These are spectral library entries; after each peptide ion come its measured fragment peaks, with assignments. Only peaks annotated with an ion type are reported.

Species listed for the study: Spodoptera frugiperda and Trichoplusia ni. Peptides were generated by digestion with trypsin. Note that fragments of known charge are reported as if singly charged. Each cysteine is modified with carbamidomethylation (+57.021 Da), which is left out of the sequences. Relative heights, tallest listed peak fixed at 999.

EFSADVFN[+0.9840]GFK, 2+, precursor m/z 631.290
120.081 346 immonium F
147.113 105 y(1)+
159.076 73 int. SA
249.125 710 a(2)+
259.109 121 b(2)-H2O+
274.104 138 int. SAD
346.136 223 b(3)-H2O+
351.203 379 y(3)+
466.230 216 y(4)+
613.301 519 y(5)+
712.367 345 y(6)+
827.396 704 y(7)+
898.424 371 y(8)+
985.457 999 y(9)+
Estimated confidence: 0.99